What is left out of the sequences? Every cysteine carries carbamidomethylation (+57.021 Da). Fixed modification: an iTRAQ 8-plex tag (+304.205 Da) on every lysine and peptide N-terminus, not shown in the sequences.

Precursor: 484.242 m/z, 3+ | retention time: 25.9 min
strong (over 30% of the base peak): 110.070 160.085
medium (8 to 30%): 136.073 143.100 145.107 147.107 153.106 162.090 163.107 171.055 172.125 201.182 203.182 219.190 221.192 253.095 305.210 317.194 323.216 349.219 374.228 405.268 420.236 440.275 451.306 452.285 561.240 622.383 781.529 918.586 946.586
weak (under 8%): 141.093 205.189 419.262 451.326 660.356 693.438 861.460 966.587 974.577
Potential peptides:
1) FLGMHPCER | 90%
Formula: C56[13C]7H99N18[15N]O16S2; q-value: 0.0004; Protein: Coatomer subunit gamma-1 (Copg1, Q9QZE5); Position in protein: 807-815; Organism: Mus musculus
Peak identities: {"immonium H": 110.070, "tag ion": 305.210, "b1": 452.285, "y4": 561.240, "b3": 622.383}

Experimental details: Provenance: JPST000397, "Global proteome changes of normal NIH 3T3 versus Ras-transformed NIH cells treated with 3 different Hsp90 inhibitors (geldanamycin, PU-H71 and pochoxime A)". The analysed material came from Mus musculus. Sample details: material: cultured fibroblast cells; time: 24 h treatment; medium: DMEM with 10% fetal bovine serum; mixed in run: normal NIH-3T3 and Ras-transformed NIH-3T3 cells treated with vehicle (DMSO), geldanamycin, PU-H71 or pochoxime A. Proteins were proteolysed with trypsin. Measured on TripleTOF 5600.